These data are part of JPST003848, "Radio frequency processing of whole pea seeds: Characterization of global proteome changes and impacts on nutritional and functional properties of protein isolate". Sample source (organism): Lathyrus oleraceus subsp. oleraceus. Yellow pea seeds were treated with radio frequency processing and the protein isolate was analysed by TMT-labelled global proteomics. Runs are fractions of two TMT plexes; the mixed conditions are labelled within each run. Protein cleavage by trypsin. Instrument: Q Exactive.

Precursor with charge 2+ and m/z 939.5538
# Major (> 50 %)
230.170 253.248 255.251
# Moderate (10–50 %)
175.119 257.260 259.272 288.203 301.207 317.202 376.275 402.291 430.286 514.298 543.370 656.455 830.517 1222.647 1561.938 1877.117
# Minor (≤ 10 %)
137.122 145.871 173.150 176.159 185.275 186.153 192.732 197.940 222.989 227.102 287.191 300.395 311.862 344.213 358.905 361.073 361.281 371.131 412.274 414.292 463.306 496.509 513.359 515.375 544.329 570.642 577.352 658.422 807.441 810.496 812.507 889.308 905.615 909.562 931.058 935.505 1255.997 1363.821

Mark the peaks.
ion	m/z
y1	376.275
y2	463.306
y3	577.352
y5	807.441
y6	935.505
y9	1222.647
b1	317.202
b2	430.286
b3	543.370
b4	656.455
b6	830.517
b2-18	412.274
b6-18	812.507
a2	402.291
a3	515.375
cleaved tag	230.170

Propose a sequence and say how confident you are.
[TMT6plex]-SLLLSSIQTENSK[TMT6plex], firm, 99%

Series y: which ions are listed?
y1, y2, y3, y5, y6 and y9.

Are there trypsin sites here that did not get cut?
Missed sites: 0.

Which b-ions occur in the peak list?
b1, b2, b3, b4 and b6.